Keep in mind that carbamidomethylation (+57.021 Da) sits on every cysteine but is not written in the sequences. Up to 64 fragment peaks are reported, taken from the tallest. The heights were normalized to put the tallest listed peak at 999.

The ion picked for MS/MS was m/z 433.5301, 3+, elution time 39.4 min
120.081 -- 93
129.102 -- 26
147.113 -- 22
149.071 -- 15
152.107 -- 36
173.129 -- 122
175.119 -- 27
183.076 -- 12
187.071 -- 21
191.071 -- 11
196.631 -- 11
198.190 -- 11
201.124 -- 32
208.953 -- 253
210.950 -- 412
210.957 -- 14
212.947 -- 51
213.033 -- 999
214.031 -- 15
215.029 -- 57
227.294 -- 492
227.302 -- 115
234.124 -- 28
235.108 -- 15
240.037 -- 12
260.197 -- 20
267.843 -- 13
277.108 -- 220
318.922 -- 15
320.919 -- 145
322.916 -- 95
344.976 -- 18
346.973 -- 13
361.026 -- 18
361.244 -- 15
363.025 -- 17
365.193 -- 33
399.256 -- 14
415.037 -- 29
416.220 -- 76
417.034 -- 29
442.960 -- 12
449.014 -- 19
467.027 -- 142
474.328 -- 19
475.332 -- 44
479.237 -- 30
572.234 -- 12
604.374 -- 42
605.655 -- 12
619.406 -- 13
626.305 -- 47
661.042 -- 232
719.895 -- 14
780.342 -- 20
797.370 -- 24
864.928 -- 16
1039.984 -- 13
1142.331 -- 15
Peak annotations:
175.12,y1 +R
365.19,y2 +W(+3.99)
479.24,y3 +N
626.31,y4 +F
797.37,y6 +GN
201.12,b2 +SL
780.34,y6-NH3
173.13,a2
120.08,immonium F
Candidate sequences: {"SLDGEGNFNW(+3.99)R": "40%"}
Precursor neutral mass: 1297.568 Da

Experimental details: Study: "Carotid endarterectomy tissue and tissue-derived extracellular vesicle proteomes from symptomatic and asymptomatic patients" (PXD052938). Species: Homo sapiens. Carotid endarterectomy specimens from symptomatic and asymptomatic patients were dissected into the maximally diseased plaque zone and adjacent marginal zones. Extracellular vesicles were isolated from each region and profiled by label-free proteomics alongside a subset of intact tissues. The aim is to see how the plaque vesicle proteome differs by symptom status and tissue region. Enzymatic digestion was performed using trypsin. The instrument in this experiment was Orbitrap Exploris 480; ions were fragmented by HCD.